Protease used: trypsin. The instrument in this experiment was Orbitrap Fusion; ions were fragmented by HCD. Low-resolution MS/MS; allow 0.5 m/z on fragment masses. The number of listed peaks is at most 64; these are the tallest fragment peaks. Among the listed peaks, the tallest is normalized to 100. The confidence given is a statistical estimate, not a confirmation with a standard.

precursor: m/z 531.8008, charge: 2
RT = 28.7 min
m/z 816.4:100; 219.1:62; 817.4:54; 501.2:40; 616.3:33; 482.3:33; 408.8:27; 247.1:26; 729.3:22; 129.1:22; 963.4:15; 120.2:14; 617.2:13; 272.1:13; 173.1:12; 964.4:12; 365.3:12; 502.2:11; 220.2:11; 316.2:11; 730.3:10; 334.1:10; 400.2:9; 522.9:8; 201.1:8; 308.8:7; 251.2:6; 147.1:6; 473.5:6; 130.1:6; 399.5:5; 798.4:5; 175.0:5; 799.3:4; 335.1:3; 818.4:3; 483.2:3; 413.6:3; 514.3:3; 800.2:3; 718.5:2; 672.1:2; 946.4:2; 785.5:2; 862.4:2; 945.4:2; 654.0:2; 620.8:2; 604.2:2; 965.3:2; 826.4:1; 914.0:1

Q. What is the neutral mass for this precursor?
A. Taking the proton mass 1.00728 off the m/z and then multiplying by 2 gives 1061.587 Da.

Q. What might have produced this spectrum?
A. VFSLDTKPR
Est. probability: 0.99

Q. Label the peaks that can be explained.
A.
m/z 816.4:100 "y7"; 219.1:62 "a2"; 817.4:54 "y7 M+1"; 501.2:40 "y4"; 616.3:33 "y5"; 482.3:33 "y8^2"; 408.8:27 "y7^2"; 247.1:26 "b2"; 729.3:22 "y6"; 129.1:22 "n/a"; 963.4:15 "y8"; 120.2:14 "n/a"; 617.2:13 "y5 M+1"; 272.1:13 "y2"; 173.1:12 "n/a"; 964.4:12 "n/a"; 365.3:12 "y6^2"; 502.2:11 "y4 M+1"; 220.2:11 "n/a"; 316.2:11 "b3-H2O"; 730.3:10 "y6 M+1"; 334.1:10 "b3"; 400.2:9 "y3"; 522.9:8 "parent-H2O^2"; 201.1:8 "n/a"; 308.8:7 "y5^2"; 251.2:6 "y4^2"; 147.1:6 "n/a"; 473.5:6 "n/a"; 130.1:6 "n/a"; 399.5:5 "n/a"; 798.4:5 "y7-H2O"; 175.0:5 "y1"; 799.3:4 "n/a"; 335.1:3 "n/a"; 818.4:3 "n/a"; 483.2:3 "n/a"; 413.6:3 "n/a"; 514.3:3 "n/a"; 800.2:3 "n/a"; 718.5:2 "n/a"; 672.1:2 "n/a"; 946.4:2 "y8-NH3"; 785.5:2 "n/a"; 862.4:2 "n/a"; 945.4:2 "y8-H2O"; 654.0:2 "n/a"; 620.8:2 "n/a"; 604.2:2 "n/a"; 965.3:2 "n/a"; 826.4:1 "n/a"; 914.0:1 "n/a"

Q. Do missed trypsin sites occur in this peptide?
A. No, none.

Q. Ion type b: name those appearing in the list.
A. b2 and b3.

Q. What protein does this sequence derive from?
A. Uncharacterized protein zpy1.L isoform X1 (zpy1.L, A0A8J0USK1), residues 617 to 625; number of other genes with the same peptide: 4.